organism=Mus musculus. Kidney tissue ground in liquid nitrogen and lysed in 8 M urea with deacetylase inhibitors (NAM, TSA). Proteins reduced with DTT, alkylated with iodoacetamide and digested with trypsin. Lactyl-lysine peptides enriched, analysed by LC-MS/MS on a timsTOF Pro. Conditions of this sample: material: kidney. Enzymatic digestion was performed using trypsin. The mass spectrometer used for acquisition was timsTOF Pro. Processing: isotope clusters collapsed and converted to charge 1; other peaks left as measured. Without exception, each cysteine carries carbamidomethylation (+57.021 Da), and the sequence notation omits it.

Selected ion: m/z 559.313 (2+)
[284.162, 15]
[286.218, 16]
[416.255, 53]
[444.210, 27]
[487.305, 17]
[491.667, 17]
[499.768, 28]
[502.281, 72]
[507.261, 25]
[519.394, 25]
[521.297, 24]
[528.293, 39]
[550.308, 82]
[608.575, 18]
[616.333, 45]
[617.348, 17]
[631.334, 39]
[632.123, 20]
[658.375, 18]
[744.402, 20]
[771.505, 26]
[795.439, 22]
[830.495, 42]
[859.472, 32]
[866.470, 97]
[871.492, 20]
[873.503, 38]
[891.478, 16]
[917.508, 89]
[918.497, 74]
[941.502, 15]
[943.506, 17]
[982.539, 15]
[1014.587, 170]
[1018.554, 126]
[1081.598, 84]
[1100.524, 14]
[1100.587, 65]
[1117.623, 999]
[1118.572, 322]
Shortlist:
1) VTSK(hib)EALQR (0.90)
Elemental formula: C47H84N14O17
Calculated monoisotopic mass: 1116.6139 Da
Intensity explained: 53%
Bond coverage: 6 of 8
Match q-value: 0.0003
Residues the ladder does not order: S3-K4, L7-Q8
Ion assignments: 416.26 -> y3, 487.31 -> y4, 502.28 -> b4, 550.31 -> prec-H2O++, 616.33 -> y5, 631.33 -> b5, 917.51 -> y7, 943.51 -> b8, 1018.55 -> y8, 1117.62 -> prec